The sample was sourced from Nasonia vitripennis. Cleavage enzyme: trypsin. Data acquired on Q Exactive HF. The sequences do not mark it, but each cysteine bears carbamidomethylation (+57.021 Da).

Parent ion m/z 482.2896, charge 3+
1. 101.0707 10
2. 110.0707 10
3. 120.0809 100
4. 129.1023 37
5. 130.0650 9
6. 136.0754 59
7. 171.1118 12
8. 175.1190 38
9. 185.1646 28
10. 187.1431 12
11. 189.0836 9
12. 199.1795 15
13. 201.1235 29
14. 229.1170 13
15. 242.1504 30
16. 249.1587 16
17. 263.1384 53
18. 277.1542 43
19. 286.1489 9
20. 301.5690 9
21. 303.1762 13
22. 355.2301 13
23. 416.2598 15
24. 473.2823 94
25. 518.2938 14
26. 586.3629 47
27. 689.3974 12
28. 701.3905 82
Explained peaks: {"175.1190": "y1 +R", "303.1762": "y2 +Q", "416.2598": "y3 +L", "473.2823": "y4 +G", "586.3629": "y5 +L", "701.3905": "y6 +D", "277.1542": "b2 +LY", "518.2938": "b4 +LQ", "286.1489": "y2-NH3", "249.1587": "a2", "171.1118": "int. LG", "201.1235": "int. ID-CO", "229.1170": "int. ID", "242.1504": "int. LQ", "355.2301": "int. LQL", "101.0707": "immonium Q", "136.0754": "immonium Y"}
Hits: {"LYLQLIDLGLQR": 0.99}
PTMs: none; Theoretical neutral mass: 1443.8449 Da; Error: +1.4 ppm; Share of listed intensity explained: 65%; Backbone bonds with an ion: 8 of 11; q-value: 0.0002; Neutral mass: 1443.847 Da; Order not fixed by the main ion series: L1-Y2, L3-Q4